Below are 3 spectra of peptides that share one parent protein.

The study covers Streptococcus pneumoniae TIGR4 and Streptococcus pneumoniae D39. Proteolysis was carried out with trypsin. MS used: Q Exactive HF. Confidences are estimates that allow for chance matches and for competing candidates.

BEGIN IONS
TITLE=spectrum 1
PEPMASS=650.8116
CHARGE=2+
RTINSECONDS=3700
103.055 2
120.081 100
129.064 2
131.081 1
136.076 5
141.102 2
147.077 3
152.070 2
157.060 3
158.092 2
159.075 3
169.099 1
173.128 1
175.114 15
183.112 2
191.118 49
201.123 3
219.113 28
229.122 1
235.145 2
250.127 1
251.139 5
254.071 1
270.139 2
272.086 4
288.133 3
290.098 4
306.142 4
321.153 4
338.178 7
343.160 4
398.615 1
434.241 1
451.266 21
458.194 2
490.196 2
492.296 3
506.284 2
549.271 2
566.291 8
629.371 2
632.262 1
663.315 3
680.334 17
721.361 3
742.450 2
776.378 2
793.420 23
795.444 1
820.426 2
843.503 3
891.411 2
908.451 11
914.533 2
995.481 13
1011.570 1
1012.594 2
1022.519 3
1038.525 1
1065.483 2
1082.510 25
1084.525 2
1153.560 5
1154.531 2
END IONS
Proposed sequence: FASSDLNDLYR (99%)
Peaks accounted for:
120.081 immonium F
131.081 internal AS-CO
136.076 immonium Y
158.092 y1-NH3
159.075 internal AS
191.118 a2
219.113 b2
272.086 internal SSD-H2O
288.133 b3-H2O
290.098 internal SSD
306.142 b3
321.153 y2-NH3
338.178 y2
343.160 internal DLN
434.241 y3-NH3
451.266 y3
490.196 b5-H2O
549.271 y4-NH3
566.291 y4
663.315 y5-NH3
680.334 y5
793.420 y6
891.411 y7-NH3
908.451 y7
995.481 y8
1065.483 y9-NH3
1082.510 y9
1153.560 y10

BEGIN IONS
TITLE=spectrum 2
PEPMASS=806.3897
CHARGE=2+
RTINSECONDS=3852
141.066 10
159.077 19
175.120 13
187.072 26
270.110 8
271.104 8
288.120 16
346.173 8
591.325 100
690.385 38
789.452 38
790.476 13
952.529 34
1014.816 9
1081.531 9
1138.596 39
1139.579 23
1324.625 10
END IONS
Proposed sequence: GETGEGEYVVPFTAR (99%)
Peaks accounted for:
159.077 a2
175.120 y1
187.072 b2
270.110 b3-H2O
288.120 b3
591.325 y5
690.385 y6
952.529 y8
1138.596 y10

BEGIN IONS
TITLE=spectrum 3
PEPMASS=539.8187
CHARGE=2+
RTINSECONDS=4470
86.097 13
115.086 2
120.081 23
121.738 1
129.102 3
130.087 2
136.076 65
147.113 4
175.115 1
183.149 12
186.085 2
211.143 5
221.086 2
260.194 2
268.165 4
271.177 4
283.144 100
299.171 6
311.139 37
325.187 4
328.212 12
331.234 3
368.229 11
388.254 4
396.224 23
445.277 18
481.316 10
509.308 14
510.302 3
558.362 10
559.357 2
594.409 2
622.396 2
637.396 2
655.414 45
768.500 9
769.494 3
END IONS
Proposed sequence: YFLPLGGAIK (99%)
Peaks accounted for:
86.097 immonium L/I
120.081 immonium F
129.102 y1-H2O
130.087 y1-NH3
136.076 immonium Y
147.113 y1
183.149 internal LP-CO
186.085 internal GGA
211.143 internal LP
260.194 y2
268.165 internal PLG
283.144 a2
299.171 internal LGGA
311.139 b2
325.187 internal PLGG
328.212 y7++
331.234 y3
388.254 y4
396.224 a3
445.277 y5
509.308 internal PLGGAI
558.362 y6
655.414 y7
768.500 y8

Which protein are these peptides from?
DNA-directed RNA polymerase subunit beta' (rpoC, Q04IK7, Streptococcus pneumoniae).

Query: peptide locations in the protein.
FASSDLNDLYR (250-260), YFLPLGGAIK (594-603), GETGEGEYVVPFTAR (997-1011).

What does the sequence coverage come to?
36 of the 1225 residues, or 3%.